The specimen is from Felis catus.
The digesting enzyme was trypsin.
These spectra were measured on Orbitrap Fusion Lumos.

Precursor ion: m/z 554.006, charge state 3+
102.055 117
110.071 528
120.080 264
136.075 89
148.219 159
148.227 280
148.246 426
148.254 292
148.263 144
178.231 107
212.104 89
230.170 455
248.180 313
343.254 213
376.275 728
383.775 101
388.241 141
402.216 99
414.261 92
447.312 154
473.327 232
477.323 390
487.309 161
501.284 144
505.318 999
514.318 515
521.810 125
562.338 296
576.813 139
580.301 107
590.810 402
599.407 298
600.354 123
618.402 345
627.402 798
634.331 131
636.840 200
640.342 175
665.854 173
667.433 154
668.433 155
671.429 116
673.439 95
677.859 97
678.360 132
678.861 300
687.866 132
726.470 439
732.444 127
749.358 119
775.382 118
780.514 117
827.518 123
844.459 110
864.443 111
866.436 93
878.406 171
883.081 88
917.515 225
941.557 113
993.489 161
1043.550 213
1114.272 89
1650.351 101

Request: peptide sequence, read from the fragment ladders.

The precursor, m/z 554.006 with charge state 3+, has neutral mass 1658.996 Da.

Here is the y series, read from the C-terminus and starting from water plus a proton (19.018):
y1 376.275: +357.257 = K(+229.16)
y2 505.318: +129.043 = E
y3 618.402: +113.084 = L/I
End of the y ladder to MH+: 1041.60 = an unread stretch

b-ion ladder, read starting at the N-terminus, from a single proton (1.007):
b1 343.254: +342.247 = L/I with the terminal +229.16
b3 514.318: +171.064 = perhaps G + N (order unknown)
b4 627.402: +113.084 = L/I
b5 726.470: +99.068 = V
b6 827.518: +101.048 = T
b7 941.557: +114.039 = N

Between the cleavages of b 941.557 and y 618.402, by the precursor mass: 101.05 = T

That gives [+229.1629]-L<171.064>LVTNTLEK[+229.1629]; these steps do not settle the rest. L stands for leucine or isoleucine, which have the same mass.

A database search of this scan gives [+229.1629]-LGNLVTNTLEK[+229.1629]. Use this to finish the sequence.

GN weighs 171.064, for the gap of 171.064.
Its calculated mass is 1658.997 Da, and the precursor gives 1658.996.

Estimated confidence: secure
Explained peaks: 102.055 is E immonium, 230.170 is intact tag, 343.254 is b1, 376.275 is y1, 487.309 is y2-H2O, 505.318 is y2, 514.318 is b3, 599.407 is a4, 618.402 is y3, 627.402 is b4, 726.470 is b5, 827.518 is b6, 917.515 is y6-NH3, 941.557 is b7